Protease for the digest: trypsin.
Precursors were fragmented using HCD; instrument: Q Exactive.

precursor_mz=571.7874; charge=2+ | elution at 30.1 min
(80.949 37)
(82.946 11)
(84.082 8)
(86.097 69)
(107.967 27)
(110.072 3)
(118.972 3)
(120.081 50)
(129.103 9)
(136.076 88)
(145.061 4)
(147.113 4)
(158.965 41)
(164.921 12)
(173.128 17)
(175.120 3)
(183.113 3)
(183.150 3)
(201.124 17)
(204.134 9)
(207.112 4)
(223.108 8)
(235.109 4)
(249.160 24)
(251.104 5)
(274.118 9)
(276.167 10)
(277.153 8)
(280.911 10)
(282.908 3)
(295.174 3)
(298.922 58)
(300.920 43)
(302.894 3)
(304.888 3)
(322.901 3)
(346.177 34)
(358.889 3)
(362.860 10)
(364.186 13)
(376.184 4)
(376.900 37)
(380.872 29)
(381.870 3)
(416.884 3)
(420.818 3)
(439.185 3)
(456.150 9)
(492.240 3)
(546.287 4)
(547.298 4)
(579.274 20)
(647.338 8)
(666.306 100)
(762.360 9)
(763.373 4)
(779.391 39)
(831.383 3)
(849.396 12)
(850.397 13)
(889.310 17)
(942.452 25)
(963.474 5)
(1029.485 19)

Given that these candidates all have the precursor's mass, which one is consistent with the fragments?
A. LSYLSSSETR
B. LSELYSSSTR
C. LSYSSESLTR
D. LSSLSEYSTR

The peptide is LSYLSSSETR (A). Matched b and y ions per candidate: 10 for A, 5 for B, 7 for C and 5 for D.

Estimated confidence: confident
Fragment ions: 86.10: imm L/I | 136.08: imm Y | 173.13: a2 | 175.12: y1 | 183.11: b2-H2O | 201.12: b2 | 223.11: int(SY-CO) | 249.16: int(YL-CO) | 251.10: int(SY) | 276.17: y2 | 277.15: int(YL) | 346.18: b3-H2O | 364.19: b3 | 492.24: y4 | 546.29: b5-H2O | 579.27: y5 | 666.31: y6 | 762.36: y7-NH3 | 779.39: y7 | 849.40: b8-H2O | 850.40: b8-H2O M+1 | 942.45: y8 | 1029.49: y9